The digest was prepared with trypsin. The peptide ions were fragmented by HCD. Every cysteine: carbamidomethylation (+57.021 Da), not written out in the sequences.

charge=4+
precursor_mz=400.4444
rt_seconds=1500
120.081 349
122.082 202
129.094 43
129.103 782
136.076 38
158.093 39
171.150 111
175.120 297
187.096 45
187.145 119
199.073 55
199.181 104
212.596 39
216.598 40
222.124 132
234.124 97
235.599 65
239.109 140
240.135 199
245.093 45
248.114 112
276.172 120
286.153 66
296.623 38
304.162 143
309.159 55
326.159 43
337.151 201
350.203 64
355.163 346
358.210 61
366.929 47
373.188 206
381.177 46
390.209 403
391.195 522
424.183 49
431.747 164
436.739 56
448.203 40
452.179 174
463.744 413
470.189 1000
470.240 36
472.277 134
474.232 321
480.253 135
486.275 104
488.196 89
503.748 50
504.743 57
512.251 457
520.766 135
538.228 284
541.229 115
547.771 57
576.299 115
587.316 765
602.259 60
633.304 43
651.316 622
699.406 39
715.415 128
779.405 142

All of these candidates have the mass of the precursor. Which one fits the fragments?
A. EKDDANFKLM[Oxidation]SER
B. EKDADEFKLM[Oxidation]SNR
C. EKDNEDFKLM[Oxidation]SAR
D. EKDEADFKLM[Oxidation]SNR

Which one? A, EKDDANFKLM[Oxidation]SER.

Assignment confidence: 0.99
Identified fragments: immonium F at 120.08 | y1-NH3+ at 158.09 | y1+ at 175.12 | y3-H2O++ at 187.10 | b4-H2O++ at 235.60 | b2-H2O+ at 240.14 | internal FK at 276.17 | y2-H2O+ at 286.15 | y2+ at 304.16 | y5++ at 326.16 | b3-H2O+ at 355.16 | y6-CH4SO++ at 358.21 | y3-H2O+ at 373.19 | y6++ at 390.21 | y3+ at 391.20 | y7-CH4SO++ at 431.75 | y7++ at 463.74 | b4-H2O+ at 470.19 | y4-CH4SO+ at 474.23 | b4+ at 488.20 | y8-NH3++ at 512.25 | y8++ at 520.77 | y4+ at 538.23 | b5-H2O+ at 541.23 | y9-NH3++ at 547.77 | y5-CH4SO+ at 587.32 | y5-H2O+ at 633.30 | y5+ at 651.32 | y6-CH4SO+ at 715.42 | y6+ at 779.41